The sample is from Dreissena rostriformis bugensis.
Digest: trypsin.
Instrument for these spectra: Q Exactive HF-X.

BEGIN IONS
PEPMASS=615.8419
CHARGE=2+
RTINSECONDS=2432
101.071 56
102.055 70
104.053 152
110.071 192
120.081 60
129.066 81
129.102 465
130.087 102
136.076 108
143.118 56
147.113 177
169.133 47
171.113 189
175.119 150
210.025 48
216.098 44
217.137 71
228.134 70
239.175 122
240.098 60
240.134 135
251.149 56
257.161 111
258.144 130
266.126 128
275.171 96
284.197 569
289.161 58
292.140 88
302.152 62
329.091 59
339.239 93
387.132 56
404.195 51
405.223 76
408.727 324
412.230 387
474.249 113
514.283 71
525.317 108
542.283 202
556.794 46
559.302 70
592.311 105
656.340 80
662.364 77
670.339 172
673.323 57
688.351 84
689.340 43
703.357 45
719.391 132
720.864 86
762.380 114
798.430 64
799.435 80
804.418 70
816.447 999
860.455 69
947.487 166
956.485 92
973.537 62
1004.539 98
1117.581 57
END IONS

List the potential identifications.
IGIMPGHIHQK, 99%

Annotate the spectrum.
y7 816.447, b3 284.197, y1-H2O 129.102, y3 412.230, y7 2+ 408.727, internal PGHIH 542.283, Imm-H 110.071, b2 171.113, y1 147.113, internal PGHIHQ 670.339, y8 947.487, Imm-M 104.053, y6 719.391, y2-NH3 258.144, internal HQ 266.126, y8 2+ 474.249, y2-H2O 257.161, y4 525.317, y1-NH3 130.087, y2 275.171, internal PGH 292.140, internal PGHI 405.223, y10 2+ 559.302, internal GIM 302.152, Imm-Q 101.071, a2 143.118, internal HI 251.149

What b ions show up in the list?
b2 and b3.